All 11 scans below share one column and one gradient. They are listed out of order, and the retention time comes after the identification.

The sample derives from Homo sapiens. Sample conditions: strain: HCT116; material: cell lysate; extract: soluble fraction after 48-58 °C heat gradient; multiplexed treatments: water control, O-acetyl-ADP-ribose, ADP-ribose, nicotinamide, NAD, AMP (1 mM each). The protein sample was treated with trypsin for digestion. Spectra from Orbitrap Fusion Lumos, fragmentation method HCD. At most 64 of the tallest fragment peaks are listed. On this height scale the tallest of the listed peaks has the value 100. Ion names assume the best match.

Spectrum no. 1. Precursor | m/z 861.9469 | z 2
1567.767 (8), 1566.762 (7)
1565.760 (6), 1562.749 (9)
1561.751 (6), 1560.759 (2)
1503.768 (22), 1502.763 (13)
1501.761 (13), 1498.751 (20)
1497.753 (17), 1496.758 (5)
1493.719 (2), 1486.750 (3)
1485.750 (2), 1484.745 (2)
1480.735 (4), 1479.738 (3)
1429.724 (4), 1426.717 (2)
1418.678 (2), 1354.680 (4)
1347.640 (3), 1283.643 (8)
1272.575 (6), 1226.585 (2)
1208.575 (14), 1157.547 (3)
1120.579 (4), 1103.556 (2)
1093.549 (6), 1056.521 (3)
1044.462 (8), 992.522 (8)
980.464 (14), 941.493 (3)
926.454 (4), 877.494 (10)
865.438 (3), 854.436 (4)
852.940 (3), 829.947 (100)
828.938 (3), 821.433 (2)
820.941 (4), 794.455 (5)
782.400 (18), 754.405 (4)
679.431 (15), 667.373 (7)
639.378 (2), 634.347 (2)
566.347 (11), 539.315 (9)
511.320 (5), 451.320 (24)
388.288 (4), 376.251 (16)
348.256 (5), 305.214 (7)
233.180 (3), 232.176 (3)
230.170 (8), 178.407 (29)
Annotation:
| m/z | ion |
|---|---|
| 451.320 | y1+ |
| 566.347 | y2+ |
| 679.431 | y3+ |
| 794.455 | y4+ |
| 941.493 | y5+ |
| 1056.521 | y6+ |
| 1347.640 | y8+ |
| 376.251 | b1+ |
| 539.315 | b2+ |
| 667.373 | b3+ |
| 782.400 | b4+ |
| 1044.462 | b6+ |
| 1157.547 | b7+ |
| 1272.575 | b8+ |
| 877.494 | y5-CH4SO+ |
| 992.522 | y6-CH4SO+ |
| 1120.579 | y7-CH4SO+ |
| 1283.643 | y8-CH4SO+ |
| 865.438 | b5-CH4SO+ |
| 980.464 | b6-CH4SO+ |
| 1093.549 | b7-CH4SO+ |
| 1208.575 | b8-CH4SO+ |
| 348.256 | a1+ |
| 511.320 | a2+ |
| 639.378 | a3+ |
| 754.405 | a4+ |
| 829.947 | parent-CH4SO++ |
| 852.940 | parent-H2O++ |
| 305.214 | intact tag |
Best candidate: [TMTpro]-AYQDM[Oxidation]DIDK[TMTpro], 99%
Eluted at 14.9 min

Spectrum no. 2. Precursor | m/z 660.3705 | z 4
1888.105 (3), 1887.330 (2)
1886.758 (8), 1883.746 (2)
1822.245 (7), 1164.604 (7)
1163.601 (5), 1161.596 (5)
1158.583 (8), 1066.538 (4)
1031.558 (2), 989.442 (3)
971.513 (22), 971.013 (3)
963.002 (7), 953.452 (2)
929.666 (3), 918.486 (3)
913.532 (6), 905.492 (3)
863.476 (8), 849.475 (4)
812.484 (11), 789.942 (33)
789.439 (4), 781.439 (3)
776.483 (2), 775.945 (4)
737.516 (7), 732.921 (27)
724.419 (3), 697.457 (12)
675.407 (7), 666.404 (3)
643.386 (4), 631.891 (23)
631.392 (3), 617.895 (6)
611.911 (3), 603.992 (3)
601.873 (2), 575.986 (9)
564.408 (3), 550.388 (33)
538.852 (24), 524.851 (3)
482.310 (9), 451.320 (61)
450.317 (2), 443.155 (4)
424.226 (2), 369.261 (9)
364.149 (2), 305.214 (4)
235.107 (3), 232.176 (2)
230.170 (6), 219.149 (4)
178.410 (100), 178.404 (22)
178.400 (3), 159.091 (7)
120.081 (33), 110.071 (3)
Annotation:
| m/z | ion |
|---|---|
| 451.320 | y1+ |
| 550.388 | y2+ |
| 697.457 | y3+ |
| 812.484 | y4+ |
| 913.532 | y5+ |
| 737.516 | b1+ |
| 369.261 | b1++ |
| 482.310 | b3++ |
| 538.852 | b4++ |
| 631.891 | b5++ |
| 675.407 | b6++ |
| 732.921 | b7++ |
| 789.942 | b8++ |
| 863.476 | b9++ |
| 971.513 | b11++ |
| 666.404 | b6-H2O++ |
| 905.492 | b10-NH3++ |
| 963.002 | b11-NH3++ |
| 364.149 | FTD internal |
| 120.081 | imm(F) |
| 159.091 | imm(W) |
| 305.214 | intact tag |
Best candidate: [TMTpro]-K[TMTpro]PELWSDNFTDFVK[TMTpro], 99%
Eluted at 83.6 min

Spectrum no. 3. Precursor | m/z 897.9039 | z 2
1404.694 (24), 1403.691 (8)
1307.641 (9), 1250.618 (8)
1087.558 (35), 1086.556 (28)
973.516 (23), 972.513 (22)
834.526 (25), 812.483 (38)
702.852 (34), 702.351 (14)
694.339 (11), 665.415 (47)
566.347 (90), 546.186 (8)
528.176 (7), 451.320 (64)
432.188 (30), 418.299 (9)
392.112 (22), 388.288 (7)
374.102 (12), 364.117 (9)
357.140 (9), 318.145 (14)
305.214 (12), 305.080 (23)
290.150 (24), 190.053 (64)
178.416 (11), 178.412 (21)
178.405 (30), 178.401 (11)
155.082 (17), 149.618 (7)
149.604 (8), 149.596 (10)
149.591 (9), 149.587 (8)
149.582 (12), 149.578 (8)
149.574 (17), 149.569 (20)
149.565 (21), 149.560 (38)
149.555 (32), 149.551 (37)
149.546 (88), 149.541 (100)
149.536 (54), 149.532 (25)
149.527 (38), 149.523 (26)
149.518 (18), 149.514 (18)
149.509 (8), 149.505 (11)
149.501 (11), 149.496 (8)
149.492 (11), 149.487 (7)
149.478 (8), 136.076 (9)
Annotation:
| m/z | ion |
|---|---|
| 451.320 | y1+ |
| 566.347 | y2+ |
| 665.415 | y3+ |
| 812.483 | y4+ |
| 972.513 | y5+ |
| 1086.556 | y6+ |
| 1403.691 | y9+ |
| 702.351 | y9++ |
| 190.053 | b1+ |
| 305.080 | b2+ |
| 392.112 | b3+ |
| 546.186 | b5+ |
| 374.102 | b3-H2O+ |
| 528.176 | b5-H2O+ |
| 364.117 | a3+ |
| 318.145 | PGY internal |
| 357.140 | DSPG internal |
| 432.188 | PGYN internal |
| 136.076 | imm(Y) |
| 305.214 | intact tag |
| 973.516 | y5+ isotope |
| 1087.558 | y6+ isotope |
Best candidate: [Acetyl]-M[Oxidation]DSPGYNC[Carbamidomethyl]FVDK[TMTpro], 99%
Eluted at 31.8 min

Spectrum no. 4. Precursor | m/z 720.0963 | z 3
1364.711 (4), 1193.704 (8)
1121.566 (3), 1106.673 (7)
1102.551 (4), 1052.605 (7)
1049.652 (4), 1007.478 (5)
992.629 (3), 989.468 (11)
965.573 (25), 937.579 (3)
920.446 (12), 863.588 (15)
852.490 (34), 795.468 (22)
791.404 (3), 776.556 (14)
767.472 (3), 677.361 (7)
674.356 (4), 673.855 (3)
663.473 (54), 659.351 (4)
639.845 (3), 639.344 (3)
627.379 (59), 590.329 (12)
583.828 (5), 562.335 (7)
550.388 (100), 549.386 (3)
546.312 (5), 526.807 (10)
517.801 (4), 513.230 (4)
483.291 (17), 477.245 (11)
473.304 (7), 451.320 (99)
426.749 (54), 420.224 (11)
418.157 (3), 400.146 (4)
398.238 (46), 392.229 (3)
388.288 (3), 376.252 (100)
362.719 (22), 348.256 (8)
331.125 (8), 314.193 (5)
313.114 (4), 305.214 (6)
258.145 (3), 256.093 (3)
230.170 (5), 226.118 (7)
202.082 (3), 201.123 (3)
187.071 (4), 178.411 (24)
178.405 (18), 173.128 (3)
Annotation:
| m/z | ion |
|---|---|
| 451.320 | y1+ |
| 550.388 | y2+ |
| 663.473 | y3+ |
| 776.556 | y4+ |
| 863.588 | y5+ |
| 992.629 | y6+ |
| 1049.652 | y7+ |
| 1106.673 | y8+ |
| 1193.704 | y9+ |
| 376.252 | b1+ |
| 473.304 | b2+ |
| 627.379 | b4+ |
| 795.468 | b6+ |
| 852.490 | b7+ |
| 965.573 | b8+ |
| 1052.605 | b9+ |
| 1364.711 | b13-H2O+ |
| 348.256 | a1+ |
| 767.472 | a6+ |
| 937.579 | a8+ |
| 173.128 | LS-CO internal |
| 187.071 | GE internal |
| 201.123 | LS internal |
| 202.082 | SGG internal |
| 226.118 | GPA internal |
| 258.145 | GLS internal |
| 331.125 | SGGE internal |
| 420.224 | PPGPA internal |
| 477.245 | PPGPAG internal |
| 305.214 | intact tag |
Best candidate: [TMTpro]-APPGPAGLSGGESLLVK[TMTpro], 99%
Eluted at 64.3 min

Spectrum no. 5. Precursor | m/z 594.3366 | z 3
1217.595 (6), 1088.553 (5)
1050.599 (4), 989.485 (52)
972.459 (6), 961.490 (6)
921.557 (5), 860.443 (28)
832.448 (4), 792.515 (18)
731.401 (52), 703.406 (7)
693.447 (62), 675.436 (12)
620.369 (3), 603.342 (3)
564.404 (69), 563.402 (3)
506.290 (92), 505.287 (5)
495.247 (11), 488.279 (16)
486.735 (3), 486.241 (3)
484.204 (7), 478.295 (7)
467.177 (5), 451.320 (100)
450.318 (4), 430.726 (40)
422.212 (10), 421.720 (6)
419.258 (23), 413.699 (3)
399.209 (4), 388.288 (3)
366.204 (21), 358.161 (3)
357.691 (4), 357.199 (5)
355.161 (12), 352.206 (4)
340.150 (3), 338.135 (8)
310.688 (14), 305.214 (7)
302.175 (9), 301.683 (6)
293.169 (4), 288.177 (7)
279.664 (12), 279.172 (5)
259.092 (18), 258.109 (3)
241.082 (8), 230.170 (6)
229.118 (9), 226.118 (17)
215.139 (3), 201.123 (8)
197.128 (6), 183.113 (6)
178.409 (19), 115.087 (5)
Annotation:
| m/z | ion |
|---|---|
| 451.320 | y1+ |
| 564.404 | y2+ |
| 693.447 | y3+ |
| 792.515 | y4+ |
| 921.557 | y5+ |
| 1050.599 | y6+ |
| 419.258 | b1+ |
| 506.290 | b2+ |
| 603.342 | b3+ |
| 731.401 | b4+ |
| 860.443 | b5+ |
| 989.485 | b6+ |
| 1088.553 | b7+ |
| 1217.595 | b8+ |
| 675.436 | y3-H2O+ |
| 488.279 | b2-H2O+ |
| 972.459 | b6-NH3+ |
| 478.295 | a2+ |
| 703.406 | a4+ |
| 832.448 | a5+ |
| 961.490 | a6+ |
| 201.123 | EV-CO internal |
| 226.118 | PQ internal |
| 229.118 | EV internal |
| 241.082 | EE-H2O internal |
| 258.109 | QE internal |
| 259.092 | EE internal |
| 340.150 | EEV-H2O internal |
| 355.161 | PQE internal |
| 358.161 | EEV internal |
| 484.204 | PQEE internal |
| 305.214 | intact tag |
Best candidate: [TMTpro]-NSPQEEVELK[TMTpro], 99%
Eluted at 21.8 min

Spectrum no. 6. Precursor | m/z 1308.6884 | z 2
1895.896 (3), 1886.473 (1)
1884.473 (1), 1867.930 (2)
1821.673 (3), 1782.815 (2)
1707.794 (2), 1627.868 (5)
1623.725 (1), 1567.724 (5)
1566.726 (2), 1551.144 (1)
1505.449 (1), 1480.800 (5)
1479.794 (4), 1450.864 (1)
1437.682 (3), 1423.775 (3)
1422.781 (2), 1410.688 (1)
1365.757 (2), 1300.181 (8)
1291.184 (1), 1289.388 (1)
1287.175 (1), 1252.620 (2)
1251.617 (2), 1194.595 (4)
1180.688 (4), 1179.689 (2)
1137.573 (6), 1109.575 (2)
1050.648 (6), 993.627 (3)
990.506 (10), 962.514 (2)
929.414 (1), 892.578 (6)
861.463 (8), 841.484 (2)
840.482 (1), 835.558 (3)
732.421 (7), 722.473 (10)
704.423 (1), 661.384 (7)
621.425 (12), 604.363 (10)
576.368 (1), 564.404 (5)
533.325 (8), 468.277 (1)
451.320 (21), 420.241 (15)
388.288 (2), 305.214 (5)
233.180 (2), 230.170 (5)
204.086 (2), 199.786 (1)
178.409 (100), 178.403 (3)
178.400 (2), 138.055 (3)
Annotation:
| m/z | ion |
|---|---|
| 451.320 | y1+ |
| 564.404 | y2+ |
| 621.425 | y3+ |
| 722.473 | y4+ |
| 835.558 | y5+ |
| 892.578 | y6+ |
| 993.627 | y7+ |
| 1050.648 | y8+ |
| 1179.689 | y9+ |
| 1365.757 | y11+ |
| 1422.781 | y12+ |
| 1479.794 | y13+ |
| 420.241 | b1+ |
| 533.325 | b2+ |
| 604.363 | b3+ |
| 661.384 | b4+ |
| 732.421 | b5+ |
| 861.463 | b6+ |
| 990.506 | b7+ |
| 1137.573 | b8+ |
| 1194.595 | b9+ |
| 1251.617 | b10+ |
| 1437.682 | b12+ |
| 1566.726 | b13+ |
| 1867.930 | y16-NH3+ |
| 576.368 | a3+ |
| 704.423 | a5+ |
| 962.514 | a7+ |
| 1109.575 | a8+ |
| 1300.181 | parent-NH3++ |
| 305.214 | intact tag |
| 1252.620 | b10+ isotope |
| 1423.775 | y12+ isotope |
| 1480.800 | y13+ isotope |
Best candidate: [TMTpro]-DLAGAEEFGGGEEGTGLTGIK[TMTpro], 99%
Eluted at 62.0 min

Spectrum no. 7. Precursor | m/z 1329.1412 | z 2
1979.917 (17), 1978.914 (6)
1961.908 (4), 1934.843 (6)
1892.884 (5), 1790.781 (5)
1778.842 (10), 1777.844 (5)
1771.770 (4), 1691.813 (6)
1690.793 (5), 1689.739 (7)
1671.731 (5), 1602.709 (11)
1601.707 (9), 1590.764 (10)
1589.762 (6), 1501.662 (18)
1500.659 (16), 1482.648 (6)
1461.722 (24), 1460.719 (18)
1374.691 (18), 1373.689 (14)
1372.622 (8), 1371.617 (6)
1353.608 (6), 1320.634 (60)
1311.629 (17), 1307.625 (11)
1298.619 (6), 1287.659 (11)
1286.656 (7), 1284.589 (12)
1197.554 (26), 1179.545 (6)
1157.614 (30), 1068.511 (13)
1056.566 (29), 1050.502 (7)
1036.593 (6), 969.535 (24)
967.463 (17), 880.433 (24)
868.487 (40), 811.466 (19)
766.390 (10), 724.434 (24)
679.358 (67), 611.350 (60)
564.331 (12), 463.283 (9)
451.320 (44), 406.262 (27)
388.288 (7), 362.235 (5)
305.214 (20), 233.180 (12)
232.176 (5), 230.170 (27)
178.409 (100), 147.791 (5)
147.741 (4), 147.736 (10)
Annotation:
| m/z | ion |
|---|---|
| 451.320 | y1+ |
| 611.350 | y2+ |
| 724.434 | y3+ |
| 811.466 | y4+ |
| 868.487 | y5+ |
| 969.535 | y6+ |
| 1056.566 | y7+ |
| 1157.614 | y8+ |
| 1286.656 | y9+ |
| 1373.689 | y10+ |
| 1460.719 | y11+ |
| 1589.762 | y12+ |
| 1777.844 | y14+ |
| 1978.914 | y16+ |
| 406.262 | b1+ |
| 463.283 | b2+ |
| 564.331 | b3+ |
| 679.358 | b4+ |
| 766.390 | b5+ |
| 880.433 | b6+ |
| 967.463 | b7+ |
| 1068.511 | b8+ |
| 1197.554 | b9+ |
| 1284.589 | b10+ |
| 1371.617 | b11+ |
| 1500.659 | b12+ |
| 1601.707 | b13+ |
| 1050.502 | b8-H2O+ |
| 1179.545 | b9-H2O+ |
| 1353.608 | b11-H2O+ |
| 1482.648 | b12-H2O+ |
| 1771.770 | b15-H2O+ |
| 1320.634 | parent-NH3++ |
| 305.214 | intact tag |
| 1372.622 | b11+ isotope |
| 1374.691 | y10+ isotope |
| 1461.722 | y11+ isotope |
| 1501.662 | b12+ isotope |
| 1590.764 | y12+ isotope |
| 1602.709 | b13+ isotope |
| 1778.842 | y14+ isotope |
Best candidate: [TMTpro]-TGTDSNSTESSETSTGSLC[Carbamidomethyl]K[TMTpro], 99%
Eluted at 12.2 min

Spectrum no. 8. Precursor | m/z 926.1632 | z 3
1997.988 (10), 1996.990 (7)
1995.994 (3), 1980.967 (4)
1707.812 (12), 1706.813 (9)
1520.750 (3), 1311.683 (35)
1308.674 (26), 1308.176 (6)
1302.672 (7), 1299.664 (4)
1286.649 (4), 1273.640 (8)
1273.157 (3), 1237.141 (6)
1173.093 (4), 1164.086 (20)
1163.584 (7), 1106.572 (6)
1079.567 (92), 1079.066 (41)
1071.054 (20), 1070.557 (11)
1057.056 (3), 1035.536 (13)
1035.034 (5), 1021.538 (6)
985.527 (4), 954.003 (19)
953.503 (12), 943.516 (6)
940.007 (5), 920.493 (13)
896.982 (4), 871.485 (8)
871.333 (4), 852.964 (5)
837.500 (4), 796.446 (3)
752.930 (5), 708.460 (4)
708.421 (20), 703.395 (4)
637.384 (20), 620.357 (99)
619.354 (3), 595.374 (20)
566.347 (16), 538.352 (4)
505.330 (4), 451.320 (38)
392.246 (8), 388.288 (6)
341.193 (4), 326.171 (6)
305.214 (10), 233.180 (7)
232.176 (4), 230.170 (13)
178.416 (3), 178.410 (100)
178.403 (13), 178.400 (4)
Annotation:
| m/z | ion |
|---|---|
| 451.320 | y1+ |
| 566.347 | y2+ |
| 637.384 | y3+ |
| 708.421 | y4+ |
| 871.485 | y5+ |
| 985.527 | y6+ |
| 1273.640 | y9+ |
| 1079.066 | y17++ |
| 392.246 | b1+ |
| 505.330 | b2+ |
| 620.357 | b3+ |
| 852.964 | b13++ |
| 953.503 | b15++ |
| 1035.034 | b16++ |
| 1070.557 | b17++ |
| 1163.584 | b19++ |
| 1021.538 | y16-H2O++ |
| 943.516 | b6-NH3+ |
| 920.493 | parent-NH3+++ |
| 326.171 | LDP internal |
| 341.193 | PSR internal |
| 305.214 | intact tag |
| 954.003 | b15++ isotope |
| 1071.054 | b17++ isotope |
| 1079.567 | y17++ isotope |
Best candidate: [TMTpro]-SLDPSRPVTFVSNSNYAADK[TMTpro], 99%
Eluted at 41.3 min

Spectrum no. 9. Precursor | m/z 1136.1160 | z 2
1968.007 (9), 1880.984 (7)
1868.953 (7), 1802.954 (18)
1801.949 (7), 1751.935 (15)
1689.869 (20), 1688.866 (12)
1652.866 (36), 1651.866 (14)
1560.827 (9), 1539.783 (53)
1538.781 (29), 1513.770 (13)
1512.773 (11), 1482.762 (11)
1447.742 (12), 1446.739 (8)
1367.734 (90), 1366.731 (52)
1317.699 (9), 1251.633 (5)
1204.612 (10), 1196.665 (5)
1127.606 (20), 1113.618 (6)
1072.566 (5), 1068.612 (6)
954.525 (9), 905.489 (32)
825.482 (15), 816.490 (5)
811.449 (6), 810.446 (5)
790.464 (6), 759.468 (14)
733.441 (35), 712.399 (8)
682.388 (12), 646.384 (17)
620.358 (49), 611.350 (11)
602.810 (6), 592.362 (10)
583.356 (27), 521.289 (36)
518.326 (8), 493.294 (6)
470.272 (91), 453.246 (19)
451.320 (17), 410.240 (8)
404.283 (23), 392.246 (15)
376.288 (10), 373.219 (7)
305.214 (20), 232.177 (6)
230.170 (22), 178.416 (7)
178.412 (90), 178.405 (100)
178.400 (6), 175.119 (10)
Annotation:
| m/z | ion |
|---|---|
| 175.119 | y1+ |
| 373.219 | y3+ |
| 470.272 | y4+ |
| 583.356 | y5+ |
| 712.399 | y6+ |
| 825.482 | y7+ |
| 954.525 | y8+ |
| 1366.731 | y12+ |
| 1538.781 | y14+ |
| 1651.866 | y15+ |
| 392.246 | b1+ |
| 521.289 | b2+ |
| 620.358 | b3+ |
| 733.441 | b4+ |
| 790.464 | b5+ |
| 905.489 | b6+ |
| 1204.612 | b9+ |
| 1317.699 | b10+ |
| 1446.739 | b11+ |
| 1688.866 | b13+ |
| 1801.949 | b14+ |
| 453.246 | y4-NH3+ |
| 1880.984 | b15-H2O+ |
| 493.294 | a2+ |
| 592.362 | a3+ |
| 1127.606 | parent-NH3++ |
| 305.214 | intact tag |
| 1447.742 | b11+ isotope |
| 1539.783 | y14+ isotope |
| 1689.869 | b13+ isotope |
Best candidate: [TMTpro]-SEVIGDGNQIEIEIPPTR, 99%
Eluted at 63.3 min

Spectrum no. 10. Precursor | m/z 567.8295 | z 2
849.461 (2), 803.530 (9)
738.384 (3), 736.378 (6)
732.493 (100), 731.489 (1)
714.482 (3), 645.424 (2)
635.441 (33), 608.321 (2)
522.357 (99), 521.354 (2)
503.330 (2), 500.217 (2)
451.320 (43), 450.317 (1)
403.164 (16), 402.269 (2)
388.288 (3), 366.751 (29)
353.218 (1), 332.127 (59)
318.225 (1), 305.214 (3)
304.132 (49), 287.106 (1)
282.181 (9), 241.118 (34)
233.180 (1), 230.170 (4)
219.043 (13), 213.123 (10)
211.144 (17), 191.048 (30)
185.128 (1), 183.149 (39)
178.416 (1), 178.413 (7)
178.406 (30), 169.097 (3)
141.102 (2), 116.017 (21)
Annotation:
| m/z | ion |
|---|---|
| 451.320 | y1+ |
| 635.441 | y3+ |
| 732.493 | y4+ |
| 366.751 | y4++ |
| 803.530 | y5+ |
| 402.269 | y5++ |
| 332.127 | b3+ |
| 403.164 | b4+ |
| 500.217 | b5+ |
| 714.482 | y4-H2O+ |
| 304.132 | a3+ |
| 141.102 | AP-CO internal |
| 169.097 | AP internal |
| 185.128 | AL internal |
| 282.181 | PAL internal |
| 353.218 | APAL internal |
| 305.214 | intact tag |
Best candidate: [Acetyl]-M[Oxidation]AAAPALK[TMTpro], 90%; or [Acetyl]-M[Oxidation]AAAPLAK[TMTpro], 10%
The peaks leave doubt about the order of one residue pair.
Eluted at 55.7 min

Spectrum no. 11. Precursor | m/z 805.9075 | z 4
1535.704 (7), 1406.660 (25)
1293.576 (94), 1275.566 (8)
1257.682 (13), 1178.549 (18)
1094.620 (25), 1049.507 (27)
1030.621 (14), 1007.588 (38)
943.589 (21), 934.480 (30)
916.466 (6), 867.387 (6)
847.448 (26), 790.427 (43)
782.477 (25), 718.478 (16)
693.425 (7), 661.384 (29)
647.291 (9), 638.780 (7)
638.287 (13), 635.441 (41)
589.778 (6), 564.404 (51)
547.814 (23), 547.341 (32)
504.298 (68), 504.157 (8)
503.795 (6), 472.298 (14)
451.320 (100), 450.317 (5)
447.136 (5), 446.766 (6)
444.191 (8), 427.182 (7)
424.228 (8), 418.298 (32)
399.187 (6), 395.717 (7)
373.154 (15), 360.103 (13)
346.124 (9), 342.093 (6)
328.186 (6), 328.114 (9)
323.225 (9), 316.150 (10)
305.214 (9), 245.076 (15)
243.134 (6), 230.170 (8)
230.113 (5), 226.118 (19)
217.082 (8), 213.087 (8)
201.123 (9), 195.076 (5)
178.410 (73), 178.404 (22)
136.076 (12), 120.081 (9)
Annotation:
| m/z | ion |
|---|---|
| 451.320 | y1+ |
| 564.404 | y2+ |
| 635.441 | y3+ |
| 782.477 | y4+ |
| 1007.588 | y6+ |
| 504.298 | y6++ |
| 1094.620 | y7+ |
| 547.814 | y7++ |
| 1257.682 | y8+ |
| 418.298 | b1+ |
| 547.341 | b2+ |
| 661.384 | b3+ |
| 790.427 | b4+ |
| 847.448 | b5+ |
| 934.480 | b6+ |
| 1049.507 | b7+ |
| 1178.549 | b8+ |
| 1293.576 | b9+ |
| 1406.660 | b10+ |
| 1535.704 | b11+ |
| 718.478 | y4-CH4SO+ |
| 943.589 | y6-CH4SO+ |
| 472.298 | y6-CH4SO++ |
| 1030.621 | y7-CH4SO+ |
| 916.466 | b6-H2O+ |
| 1275.566 | b9-H2O+ |
| 217.082 | TD internal |
| 226.118 | PQ internal |
| 243.134 | IE internal |
| 245.076 | DE internal |
| 316.150 | TDV internal |
| 328.114 | ETD-H2O internal |
| 328.186 | DVL internal |
| 342.093 | DED-H2O internal |
| 346.124 | ETD internal |
| 360.103 | DED internal |
| 373.154 | PQM[Oxidation] internal |
| 444.191 | PQM[Oxidation]A internal |
| 447.136 | SDED internal |
| 136.076 | imm(Y) |
| 305.214 | intact tag |
Best candidate: [TMTpro]-LENEGSDEDIETDVLYSPQM[Oxidation]ALK[TMTpro], 99%
Eluted at 73.9 min